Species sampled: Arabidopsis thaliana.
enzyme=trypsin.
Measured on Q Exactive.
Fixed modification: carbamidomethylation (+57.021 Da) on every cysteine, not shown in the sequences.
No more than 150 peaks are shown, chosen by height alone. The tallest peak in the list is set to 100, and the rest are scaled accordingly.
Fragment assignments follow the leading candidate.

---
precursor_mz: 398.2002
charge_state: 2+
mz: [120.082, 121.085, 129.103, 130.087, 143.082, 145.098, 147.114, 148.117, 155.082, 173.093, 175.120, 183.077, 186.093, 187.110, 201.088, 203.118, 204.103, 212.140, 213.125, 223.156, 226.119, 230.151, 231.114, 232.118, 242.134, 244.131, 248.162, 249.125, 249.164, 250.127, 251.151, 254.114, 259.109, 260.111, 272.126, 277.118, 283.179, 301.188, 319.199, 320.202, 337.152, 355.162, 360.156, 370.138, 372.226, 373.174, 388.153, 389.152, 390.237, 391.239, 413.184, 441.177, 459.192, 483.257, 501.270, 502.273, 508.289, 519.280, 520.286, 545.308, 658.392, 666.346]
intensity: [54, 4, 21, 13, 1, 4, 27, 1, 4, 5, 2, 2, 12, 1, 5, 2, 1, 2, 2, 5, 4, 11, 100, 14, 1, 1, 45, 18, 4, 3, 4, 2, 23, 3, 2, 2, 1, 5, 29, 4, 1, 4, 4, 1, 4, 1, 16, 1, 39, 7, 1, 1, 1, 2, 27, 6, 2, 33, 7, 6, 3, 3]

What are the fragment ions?
immonium F 120.08, y2 248.16, y4 390.24, y5 519.28, y3 319.20, y1 147.11, y5-H2O 501.27, b2-H2O 259.11, y1-H2O 129.10, a2 249.13, b3-H2O 388.15, y1-NH3 130.09, y2-H2O 230.15, y5 13C 520.29, y4 13C 391.24, y5-H2O 13C 502.27, internal AT 173.09, internal EA 201.09, y3-H2O 301.19, y4-H2O 372.23, y3 13C 320.20, y2 13C 249.16, internal AT-CO 145.10, internal AT-H2O 155.08, immonium F 13C 121.09, internal AAT-H2O 226.12, b2-H2O 13C 260.11, a2 13C 250.13, y6 666.35, internal EAA 272.13, internal EA-H2O 183.08, internal EAA-H2O 254.11, b2 277.12, internal EAAT 373.17, b4-H2O 459.19, internal AA 143.08, y1 13C 148.12, y4-NH3²⁺ 187.11, internal AAT 244.13

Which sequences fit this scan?
EFEAATK
Probability: 99%
Not ruled out: -

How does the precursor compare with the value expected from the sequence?
Error in ppm: +6.0 (calculated m/z 398.1978).

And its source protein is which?
TSA1-like protein (NAI2, Q9LSB4), residues 388 to 394 (other genes whose proteins hold it: 7).

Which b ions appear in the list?
b2.